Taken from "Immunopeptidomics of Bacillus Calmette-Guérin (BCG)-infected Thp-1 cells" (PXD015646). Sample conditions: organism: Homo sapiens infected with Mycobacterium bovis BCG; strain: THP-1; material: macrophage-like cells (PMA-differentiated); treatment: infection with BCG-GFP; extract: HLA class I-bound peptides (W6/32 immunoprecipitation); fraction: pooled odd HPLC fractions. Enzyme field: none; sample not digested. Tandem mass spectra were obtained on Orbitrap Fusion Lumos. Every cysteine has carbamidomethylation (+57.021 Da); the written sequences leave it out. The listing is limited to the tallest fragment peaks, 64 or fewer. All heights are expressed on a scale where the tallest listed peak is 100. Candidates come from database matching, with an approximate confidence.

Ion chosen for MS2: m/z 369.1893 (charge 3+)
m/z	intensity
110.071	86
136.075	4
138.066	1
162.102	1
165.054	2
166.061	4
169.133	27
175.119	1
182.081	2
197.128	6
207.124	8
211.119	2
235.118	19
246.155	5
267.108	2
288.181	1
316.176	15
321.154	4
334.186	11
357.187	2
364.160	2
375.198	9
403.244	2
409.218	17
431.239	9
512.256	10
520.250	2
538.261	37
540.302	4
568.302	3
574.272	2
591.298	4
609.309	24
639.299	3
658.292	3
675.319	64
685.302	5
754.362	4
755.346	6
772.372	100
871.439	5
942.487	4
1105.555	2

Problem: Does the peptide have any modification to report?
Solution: None.

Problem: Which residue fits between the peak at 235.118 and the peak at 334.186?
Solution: gap=99.068; residue=valine (V); residue mass=99.068

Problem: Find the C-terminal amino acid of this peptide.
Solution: Tyrosine, written Y.

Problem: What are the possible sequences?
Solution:
* HPVPHEARY: very strong

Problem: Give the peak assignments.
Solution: {"H immonium": 110.071, "Y immonium": 136.075, "internal PV-CO": 169.133, "y1": 182.081, "internal PV": 197.128, "a2": 207.124, "b2": 235.118, "internal HE": 267.108, "b3-H2O": 316.176, "y2-NH3": 321.154, "b3": 334.186, "internal EAR": 357.187, "internal PHE": 364.160, "a4": 403.244, "y3": 409.218, "b4": 431.239, "y4-H2O": 520.250, "y4": 538.261, "a5": 540.302, "b5": 568.302, "internal PHEAR": 591.298, "y5-NH3": 658.292, "y5": 675.319, "y6-H2O": 754.362, "y6-NH3": 755.346, "y6": 772.372, "y7": 871.439, "parent": 1105.555}

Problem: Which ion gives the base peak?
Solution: The peak at m/z 772.372 belongs to y6, i.e. the last 6 residues (PHEARY), charge 1+.

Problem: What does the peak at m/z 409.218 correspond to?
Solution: The signal at m/z 409.218 corresponds to y3, namely the last 3 residues (ARY), charge 1+.